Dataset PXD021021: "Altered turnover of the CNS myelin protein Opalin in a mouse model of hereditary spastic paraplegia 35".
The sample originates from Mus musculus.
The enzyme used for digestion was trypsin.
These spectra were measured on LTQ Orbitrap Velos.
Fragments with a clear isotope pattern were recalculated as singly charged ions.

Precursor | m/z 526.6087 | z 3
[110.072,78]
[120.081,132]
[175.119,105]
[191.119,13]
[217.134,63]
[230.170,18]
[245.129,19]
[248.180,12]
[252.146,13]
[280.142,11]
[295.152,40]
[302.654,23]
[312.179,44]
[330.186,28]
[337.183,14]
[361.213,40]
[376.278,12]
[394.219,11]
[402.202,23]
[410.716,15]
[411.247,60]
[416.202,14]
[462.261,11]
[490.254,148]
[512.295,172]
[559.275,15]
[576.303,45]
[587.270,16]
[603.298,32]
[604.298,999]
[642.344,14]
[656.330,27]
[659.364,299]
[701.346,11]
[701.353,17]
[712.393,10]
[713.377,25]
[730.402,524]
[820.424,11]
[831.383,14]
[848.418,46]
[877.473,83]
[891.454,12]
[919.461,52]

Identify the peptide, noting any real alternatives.
1. (tmt)-MENPFAFTVHR: almost certain, 99%

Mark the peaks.
175.119 = y1, 312.179 = y2, 411.247 = y3, 512.295 = y4, 659.364 = y5, 330.186 = y5++, 730.402 = y6, 877.473 = y7, 361.213 = b1, 490.254 = b2, 604.298 = b3, 701.346 = b4, 848.418 = b5, 919.461 = b6, 295.152 = y2-NH3, 394.219 = y3-NH3, 712.393 = y6-H2O, 713.377 = y6-NH3, 587.270 = b3-NH3, 462.261 = a2, 576.303 = a3, 820.424 = a5, 217.134 = internal PF-CO, 245.129 = internal PF, 110.072 = H immonium, 120.081 = F immonium, 230.170 = whole tag